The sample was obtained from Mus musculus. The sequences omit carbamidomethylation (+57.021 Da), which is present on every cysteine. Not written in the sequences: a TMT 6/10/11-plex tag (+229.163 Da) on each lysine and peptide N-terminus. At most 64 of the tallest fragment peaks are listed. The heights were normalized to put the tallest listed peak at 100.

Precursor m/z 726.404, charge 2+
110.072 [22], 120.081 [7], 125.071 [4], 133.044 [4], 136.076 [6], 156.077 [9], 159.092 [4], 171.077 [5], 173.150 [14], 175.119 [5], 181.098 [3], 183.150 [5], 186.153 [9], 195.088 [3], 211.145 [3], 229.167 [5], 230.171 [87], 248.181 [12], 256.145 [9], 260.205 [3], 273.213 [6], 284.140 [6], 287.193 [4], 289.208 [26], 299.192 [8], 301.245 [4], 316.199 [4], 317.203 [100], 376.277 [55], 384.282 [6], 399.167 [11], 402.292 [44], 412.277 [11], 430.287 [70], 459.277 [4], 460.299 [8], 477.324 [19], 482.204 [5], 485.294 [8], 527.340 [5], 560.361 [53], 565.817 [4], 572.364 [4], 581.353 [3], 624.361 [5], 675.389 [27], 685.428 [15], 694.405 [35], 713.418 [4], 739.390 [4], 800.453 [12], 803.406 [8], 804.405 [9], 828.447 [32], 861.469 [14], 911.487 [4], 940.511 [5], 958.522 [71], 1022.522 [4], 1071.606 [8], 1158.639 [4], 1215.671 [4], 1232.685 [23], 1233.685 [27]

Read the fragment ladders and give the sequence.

The precursor, m/z 726.404 with charge state 2+, has neutral mass 1450.793 Da.

With water plus a proton (19.018) as the starting point, the y ladder from the C-terminus reads:
y1 376.277: +357.259 = K(+229.16)
y2 477.324: +101.047 = T
y3 624.361: +147.037 = M(+15.99)
y4 739.390: +115.029 = a gap consistent with D
y6 1022.522: +283.132 = perhaps P + W (order unknown)
MH+ minus the last y ion: 429.28 = perhaps L/I + S, or T + V, after taking off the terminal +229.16 (order unknown)

b series, reading in from the N-terminus, initial value a proton (1.007):
b1 317.203: +316.196 = S with the terminal +229.16
b2 430.287: +113.084 = L/I
b3 527.340: +97.053 = P
b4 713.418: +186.078 = W
b5 828.447: +115.029 = a gap consistent with D
MH+ minus water minus the last b ion: 605.34 = a gap (residues unknown)

The steps fix SLPW[115.029]M[Oxidation]TK, where a mass stands for residues that they leave open. L is written for L/I.

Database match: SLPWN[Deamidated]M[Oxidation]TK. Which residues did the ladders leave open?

115.029 Da is N[Deamidated], whose residues add up to 115.027.
The peptide's calculated mass is 1450.790 Da.

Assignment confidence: 99%
Labelled peaks: {"376.277": "y1", "477.324": "y2", "624.361": "y3", "739.390": "y4", "1022.522": "y6", "317.203": "b1", "430.287": "b2", "527.340": "b3", "713.418": "b4", "828.447": "b5", "460.299": "y2-NH3", "560.361": "y3-CH4SO", "675.389": "y4-CH4SO", "861.469": "y5-CH4SO", "958.522": "y6-CH4SO", "1071.606": "y7-CH4SO", "412.277": "b2-H2O", "911.487": "b6-CH4SO", "289.208": "a1", "402.292": "a2", "685.428": "a4", "800.453": "a5", "694.405": "precursor-CH4SO 2+", "399.167": "PWN[Deamidated] internal", "159.092": "Imm-W", "230.171": "intact tag"}